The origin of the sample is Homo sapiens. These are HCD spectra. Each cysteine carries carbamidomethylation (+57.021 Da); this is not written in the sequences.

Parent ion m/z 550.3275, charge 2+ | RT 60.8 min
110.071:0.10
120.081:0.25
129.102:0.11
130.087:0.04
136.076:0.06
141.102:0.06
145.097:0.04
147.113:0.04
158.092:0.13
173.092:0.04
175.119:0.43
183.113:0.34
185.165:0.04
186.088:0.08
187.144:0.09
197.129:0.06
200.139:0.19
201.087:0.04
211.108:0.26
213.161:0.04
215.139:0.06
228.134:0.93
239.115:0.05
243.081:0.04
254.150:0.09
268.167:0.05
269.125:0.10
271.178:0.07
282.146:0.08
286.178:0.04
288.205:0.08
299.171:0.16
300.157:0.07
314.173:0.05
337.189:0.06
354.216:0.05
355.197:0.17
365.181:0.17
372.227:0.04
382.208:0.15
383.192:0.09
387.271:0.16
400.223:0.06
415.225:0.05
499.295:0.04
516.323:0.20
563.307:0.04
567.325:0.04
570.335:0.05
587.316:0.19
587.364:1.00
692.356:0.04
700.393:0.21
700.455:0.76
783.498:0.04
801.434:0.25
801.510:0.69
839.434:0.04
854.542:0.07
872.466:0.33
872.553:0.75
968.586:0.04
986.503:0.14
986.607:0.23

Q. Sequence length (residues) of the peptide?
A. The peptide has 10 residues.

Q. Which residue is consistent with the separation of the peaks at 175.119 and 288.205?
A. A residue mass of 113.084, that of leucine or isoleucine (L/I), matches the observed gap of 113.086.

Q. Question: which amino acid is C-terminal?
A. Arginine (R).

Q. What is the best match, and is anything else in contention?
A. LNATIAEVLR
Estimated probability: 99%

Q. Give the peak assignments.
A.
m/z 175.119: y1
m/z 288.205: y2
m/z 387.271: y3
m/z 228.134: b2
m/z 299.171: b3
m/z 400.223: b4
m/z 158.092: y1-NH3
m/z 211.108: b2-NH3
m/z 282.146: b3-NH3
m/z 382.208: b4-H2O
m/z 383.192: b4-NH3
m/z 200.139: a2
m/z 271.178: a3
m/z 372.227: a4
m/z 268.167: internal ATI-H2O
m/z 286.178: internal ATI
m/z 300.157: internal AEV
m/z 314.173: internal IAE

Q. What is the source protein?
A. Steroid 21-hydroxylase (CYP21A2, P08686), residues 346 to 355.